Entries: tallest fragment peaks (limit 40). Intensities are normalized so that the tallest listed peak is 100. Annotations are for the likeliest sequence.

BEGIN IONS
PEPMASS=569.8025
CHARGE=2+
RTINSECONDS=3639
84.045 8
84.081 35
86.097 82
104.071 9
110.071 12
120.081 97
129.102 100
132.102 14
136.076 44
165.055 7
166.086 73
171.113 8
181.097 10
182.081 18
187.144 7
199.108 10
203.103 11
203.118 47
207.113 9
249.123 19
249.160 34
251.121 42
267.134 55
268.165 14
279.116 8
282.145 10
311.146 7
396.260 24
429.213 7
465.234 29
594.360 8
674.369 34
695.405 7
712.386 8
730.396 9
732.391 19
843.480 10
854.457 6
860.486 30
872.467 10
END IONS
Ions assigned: 84.081 [K-NH3 immonium]; 86.097 [L/I immonium]; 120.081 [F immonium]; 166.086 [y1+]; 171.113 [internal GL]; 181.097 [internal PT-H2O]; 199.108 [internal PT]; 203.103 [internal TT]; 249.123 [y2-H2O+]; 251.121 [a2+]; 267.134 [y2+]; 268.165 [internal PGL]; 279.116 [b2+]; 396.260 [internal KPGL]; 465.234 [y4+]; 674.369 [b6+]; 732.391 [y7+]; 854.457 [b8-H2O+]; 860.486 [y8+]; 872.467 [b8+]
Candidate sequences:
* FMKPGLPTTF - 99%
Calculated mass: 1137.5893 Da; Precursor mass error: +1.0 ppm; Share of listed intensity explained: 62%; Bonds covered: 5 of 9; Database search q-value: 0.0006; Protein match: Gephyrin (GPHN, Q9NQX3); Protein positions: 600-609

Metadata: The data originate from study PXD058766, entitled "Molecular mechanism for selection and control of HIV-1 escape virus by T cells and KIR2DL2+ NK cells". Species listed for the study: Homo sapiens and Human immunodeficiency virus 1. The sample: strain: CD4.221-C*12:02; material: B lymphoblastoid cells; treatment: HIV-1 NL4-3 PolV472A infection; genotype: virus Pol V472A mutant; time: 3 days post infection; extract: HLA class I peptides (W6/32 immunoprecipitation); fraction: odd fraction pool. Undigested sample; no protease applied. Analysis was carried out on Q Exactive HF.